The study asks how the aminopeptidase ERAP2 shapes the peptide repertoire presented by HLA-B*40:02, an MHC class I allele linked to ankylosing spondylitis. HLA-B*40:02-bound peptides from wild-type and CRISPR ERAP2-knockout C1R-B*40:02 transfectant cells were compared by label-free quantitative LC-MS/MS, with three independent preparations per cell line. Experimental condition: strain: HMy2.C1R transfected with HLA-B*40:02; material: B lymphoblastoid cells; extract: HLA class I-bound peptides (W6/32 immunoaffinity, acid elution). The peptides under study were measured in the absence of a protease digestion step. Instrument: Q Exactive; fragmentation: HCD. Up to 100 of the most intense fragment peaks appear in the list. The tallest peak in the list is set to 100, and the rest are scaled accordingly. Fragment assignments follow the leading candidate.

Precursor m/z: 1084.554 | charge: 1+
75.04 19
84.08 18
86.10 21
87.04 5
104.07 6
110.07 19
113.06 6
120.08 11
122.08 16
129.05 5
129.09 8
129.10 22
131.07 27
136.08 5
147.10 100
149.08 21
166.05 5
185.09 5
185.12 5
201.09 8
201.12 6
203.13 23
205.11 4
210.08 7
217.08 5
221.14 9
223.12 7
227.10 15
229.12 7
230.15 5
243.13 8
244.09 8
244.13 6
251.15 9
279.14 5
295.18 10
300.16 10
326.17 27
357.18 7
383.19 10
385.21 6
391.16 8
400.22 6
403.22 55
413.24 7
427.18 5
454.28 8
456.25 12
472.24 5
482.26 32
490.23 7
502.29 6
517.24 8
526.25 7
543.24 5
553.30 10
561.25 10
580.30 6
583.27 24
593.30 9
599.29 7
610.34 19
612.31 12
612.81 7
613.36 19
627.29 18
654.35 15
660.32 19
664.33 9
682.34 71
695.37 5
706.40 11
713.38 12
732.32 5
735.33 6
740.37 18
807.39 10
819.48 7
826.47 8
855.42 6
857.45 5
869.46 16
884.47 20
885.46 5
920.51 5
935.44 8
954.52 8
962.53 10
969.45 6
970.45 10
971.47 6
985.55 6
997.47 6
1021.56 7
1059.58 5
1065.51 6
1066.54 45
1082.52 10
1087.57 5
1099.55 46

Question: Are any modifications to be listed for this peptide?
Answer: No, none.

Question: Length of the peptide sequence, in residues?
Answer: Residues: 11.

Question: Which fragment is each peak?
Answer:
| m/z | ion |
|---|---|
| 403.22 | y4 |
| 502.29 | y5 |
| 884.47 | y9 |
| 201.09 | b2 |
| 427.18 | b4 |
| 526.25 | b5 |
| 583.27 | b6 |
| 682.34 | b7 |
| 201.12 | y2-H2O |
| 385.21 | y4-H2O |
| 664.33 | b7-H2O |
| 935.44 | b10-H2O |
| 654.35 | a7 |
| 1066.54 | precursor-H2O |
| 326.17 | internal PEV |
| 383.19 | internal PEVG |
| 482.26 | internal PEVGV |
| 86.10 | imm L/I |

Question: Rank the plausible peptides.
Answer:
#1 AEPEVGVPSSL	almost certain, 99%

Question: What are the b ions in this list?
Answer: b2, b4, b5, b6 and b7.

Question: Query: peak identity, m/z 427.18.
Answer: The signal at m/z 427.18 is annotated b4: the first 4 residues (AEPE), charge 1+.

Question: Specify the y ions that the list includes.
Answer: y4, y5 and y9.